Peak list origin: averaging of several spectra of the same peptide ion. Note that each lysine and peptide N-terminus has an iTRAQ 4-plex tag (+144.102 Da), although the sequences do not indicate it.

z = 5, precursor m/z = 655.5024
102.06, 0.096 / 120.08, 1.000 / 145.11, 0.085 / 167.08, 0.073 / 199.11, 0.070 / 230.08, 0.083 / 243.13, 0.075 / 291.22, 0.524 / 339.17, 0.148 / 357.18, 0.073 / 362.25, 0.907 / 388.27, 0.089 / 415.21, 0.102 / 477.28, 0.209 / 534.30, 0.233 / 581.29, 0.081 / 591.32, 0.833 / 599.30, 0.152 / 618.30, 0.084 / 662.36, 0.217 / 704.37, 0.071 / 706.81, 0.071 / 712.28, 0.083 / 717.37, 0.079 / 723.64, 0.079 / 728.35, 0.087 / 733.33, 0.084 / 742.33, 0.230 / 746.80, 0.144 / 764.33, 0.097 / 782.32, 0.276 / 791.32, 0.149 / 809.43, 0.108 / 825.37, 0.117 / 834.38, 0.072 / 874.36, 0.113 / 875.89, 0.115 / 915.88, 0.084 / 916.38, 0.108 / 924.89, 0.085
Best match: SNS(ph)FSDEREFSAPSTPTGTLEFAGGDAK
Conf.: 40%
Lower-ranked matches: S(ph)NSFSDEREFSAPSTPTGTLEFAGGDAK - 35%; SNSFS(ph)DEREFSAPSTPTGTLEFAGGDAK - 15%; SNSFSDEREFS(ph)APSTPTGTLEFAGGDAK - 5%
The fragments leave the site open.
Labelled peaks under the best match: imm. E 102.06, imm. F 120.08, cleaved tag 145.11, int. TP 199.11, int. GGD 230.08, int. LE 243.13, y1 291.22, int. APST 357.18, y2 362.25, b3-H3PO4 415.21, y3 477.28, y4 534.30, y5 591.32, int. PTGTLE 599.30, y6 662.36, y13^2 704.37, b11-H3PO4^2 706.81, b10^2 712.28, b12-H3PO4^2 742.33, b11-H2O^2 746.80, b6-H3PO4 764.33, b12-H2O^2 782.32, b12^2 791.32, y7 809.43, b14-H3PO4^2 834.38, b14-H2O^2 874.36, b15-H2O^2 924.89

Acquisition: Species of origin: Mus musculus. The fragments were produced by HCD.